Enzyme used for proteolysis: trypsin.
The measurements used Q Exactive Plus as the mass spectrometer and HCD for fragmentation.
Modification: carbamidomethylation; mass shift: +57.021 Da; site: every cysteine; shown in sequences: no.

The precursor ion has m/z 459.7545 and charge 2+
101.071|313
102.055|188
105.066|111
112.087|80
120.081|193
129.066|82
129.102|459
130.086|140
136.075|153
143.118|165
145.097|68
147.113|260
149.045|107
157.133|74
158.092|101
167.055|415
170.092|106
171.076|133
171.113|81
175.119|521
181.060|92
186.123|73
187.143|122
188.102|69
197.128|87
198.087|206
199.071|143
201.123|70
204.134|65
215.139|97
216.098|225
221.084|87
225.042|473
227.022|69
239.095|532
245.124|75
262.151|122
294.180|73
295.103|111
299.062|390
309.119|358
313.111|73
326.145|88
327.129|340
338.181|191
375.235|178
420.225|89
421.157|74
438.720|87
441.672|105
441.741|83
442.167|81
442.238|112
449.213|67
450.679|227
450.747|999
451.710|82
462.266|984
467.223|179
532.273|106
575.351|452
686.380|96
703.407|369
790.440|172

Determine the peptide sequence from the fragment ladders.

Precursor at m/z 459.7545 and 2+, hence neutral mass 917.494 Da.

Series: y; read from: C-terminus; start: water plus a proton (19.018):
y1 175.119: +156.101 = R
y2 262.151: +87.032 = S
y3 375.235: +113.084 = L/I
y4 462.266: +87.031 = S
y5 575.351: +113.085 = L/I
y6 703.407: +128.056 = Q
y7 790.440: +87.033 = S
Subtracting the last y ion from MH+: 128.06 = Q

QSQISLSR is the matched peptide, and its calculated mass is 917.493 Da. Note that the steps do not separate L from I.

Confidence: very high
Peaks accounted for: [(450.747, "parent-H2O(2+)"), (462.266, "y4"), (175.119, "y1"), (575.351, "y5"), (703.407, "y6"), (327.129, "b3-NH3"), (101.071, "a1"), (216.098, "b2"), (198.087, "b2-H2O"), (375.235, "y3"), (790.440, "y7"), (199.071, "b2-NH3"), (262.151, "y2"), (158.092, "y1-NH3"), (686.380, "y6-NH3"), (326.145, "b3-H2O"), (112.087, "imm R-NH3"), (245.124, "y2-NH3"), (201.123, "internal IS"), (188.102, "a2")]